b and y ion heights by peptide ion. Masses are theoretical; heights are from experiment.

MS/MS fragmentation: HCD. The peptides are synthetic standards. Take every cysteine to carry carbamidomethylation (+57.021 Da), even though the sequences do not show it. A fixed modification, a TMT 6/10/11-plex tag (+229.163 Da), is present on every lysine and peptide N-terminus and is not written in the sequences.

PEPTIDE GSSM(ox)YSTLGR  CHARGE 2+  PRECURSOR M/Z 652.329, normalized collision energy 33
175.119	999	y1
232.140	190	y2
287.192	350	b1
345.224	250	y3
374.224	220	b2
446.272	190	y4
461.256	170	b3
533.304	200	y5
608.291	370	b4
696.367	280	y6
771.354	290	b5
858.386	110	b6
959.434	300	b7
1017.467	70	y9
1072.518	120	b8
1129.540	140	b9

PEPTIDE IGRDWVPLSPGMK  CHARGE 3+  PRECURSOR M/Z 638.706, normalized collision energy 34
331.199	599	y4²⁺
336.206	381	b4²⁺
343.254	73	b1
374.715	200	y5²⁺
376.276	236	y1
429.245	182	b5²⁺
478.779	418	b6²⁺
479.783	218	y7²⁺
507.316	109	y2
527.306	345	b7²⁺
529.318	73	y8²⁺
564.338	272	y3
583.848	418	b8²⁺
622.357	18	y9²⁺
627.364	763	b9²⁺
661.390	999	y4
671.404	36	b4
675.890	36	b10²⁺
704.401	54	b11²⁺
748.422	381	y5
769.921	36	b12²⁺
786.432	54	y12²⁺
857.483	54	b5
861.507	73	y6
956.552	200	b6
958.559	291	y7
1166.688	36	b8
1253.720	73	b9

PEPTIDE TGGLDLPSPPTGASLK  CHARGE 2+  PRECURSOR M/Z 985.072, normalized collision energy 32
331.218	70	b1
376.276	190	y1
388.239	30	b2
445.261	50	b3
489.360	60	y2
500.305	90	y8²⁺
558.345	90	b4
576.392	110	y3
592.348	20	y10²⁺
647.429	30	y4
673.372	999	b5
704.450	70	y5
786.456	519	b6
805.498	20	y6
883.509	50	b7
902.551	80	y7
970.541	260	b8
999.604	480	y8
1067.593	10	b9
1086.636	70	y9
1183.688	440	y10
1265.694	10	b11
1296.772	220	y11
1322.715	10	b12
1393.752	30	b13
1411.799	30	y12
1480.785	20	b14
1593.869	20	b15
1638.926	20	y15

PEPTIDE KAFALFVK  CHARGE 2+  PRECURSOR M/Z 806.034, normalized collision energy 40
376.276	999	y1
438.789	220	b4²⁺
475.344	270	y2
495.331	130	b5²⁺
587.428	739	b1
622.413	440	y3
658.465	490	b2
735.497	150	y4
805.534	859	b3
876.571	749	b4
989.655	529	b5
1024.639	190	y7
1136.723	400	b6

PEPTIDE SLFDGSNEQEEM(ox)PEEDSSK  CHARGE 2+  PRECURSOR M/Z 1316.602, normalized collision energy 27
317.202	51	b1
376.276	128	y1
430.286	102	b2
463.308	51	y2
550.340	589	y3
577.355	102	b3
665.367	128	y4
692.382	999	b4
749.403	51	b5
794.409	77	y5
836.435	26	b6
950.478	51	b7
1020.505	384	y7
1079.521	102	b8
1167.540	102	y8
1207.579	51	b9
1296.583	51	y9
1336.622	51	b10
1425.625	51	y10
1465.664	102	b11
1612.700	77	b12
1940.823	51	y15

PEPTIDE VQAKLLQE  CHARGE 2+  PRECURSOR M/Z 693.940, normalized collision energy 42
148.060	20	y1
276.119	60	y2
329.239	999	b1
443.300	929	b4²⁺
457.297	929	b2
499.842	899	b5²⁺
528.334	509	b3
556.384	490	b6²⁺
620.413	170	b7²⁺
859.545	180	y5
885.592	100	b4
930.582	160	y6
998.676	60	b5
1058.641	160	y7

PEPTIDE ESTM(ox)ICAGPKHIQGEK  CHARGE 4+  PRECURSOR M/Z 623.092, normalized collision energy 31
359.213	62	b1
376.276	250	y1
402.245	125	y5²⁺
465.622	187	y8³⁺
470.774	125	y6²⁺
484.629	187	y9³⁺
505.318	62	y2
508.308	62	y10³⁺
547.292	125	b3
561.652	125	y11³⁺
562.340	812	y3
562.962	812	b11³⁺
599.347	125	y12³⁺
600.656	562	b12³⁺
643.343	562	b13³⁺
648.358	62	y13³⁺
649.403	62	y7²⁺
690.398	999	y4
694.328	437	b4
697.930	375	y8²⁺
726.440	687	y9²⁺
761.959	562	y10²⁺
775.410	187	b10²⁺
803.482	250	y5
807.412	250	b5
841.974	562	y11²⁺
843.939	375	b11²⁺
898.516	125	y12²⁺
940.541	125	y6
967.443	62	b6
1038.480	62	b7
1095.501	62	b8

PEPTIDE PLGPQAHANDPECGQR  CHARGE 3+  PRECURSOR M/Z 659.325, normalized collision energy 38
175.119	90	y1
360.199	40	y3
373.666	30	y6²⁺
440.307	120	b2
465.772	230	b7²⁺
497.328	330	b3
501.290	100	b8²⁺
520.230	120	y4
558.312	70	b9²⁺
592.249	70	y10²⁺
594.381	10	b4
615.825	280	b10²⁺
649.272	20	y5
722.440	330	b5
728.873	30	b12²⁺
740.323	20	y13²⁺
746.325	999	y6
768.834	20	y14²⁺
793.477	509	b6
861.352	50	y7
930.536	20	b7
975.395	140	y8
1046.432	190	y9
1183.491	40	y10
1254.528	10	y11

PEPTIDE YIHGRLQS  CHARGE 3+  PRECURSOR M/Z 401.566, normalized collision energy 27
106.050	120	y1
322.192	340	b3²⁺
349.191	360	y6²⁺
393.234	529	b1
428.753	160	b5²⁺
485.295	80	b6²⁺
506.318	919	b2
549.325	270	b7²⁺
560.315	999	y5
697.374	180	y6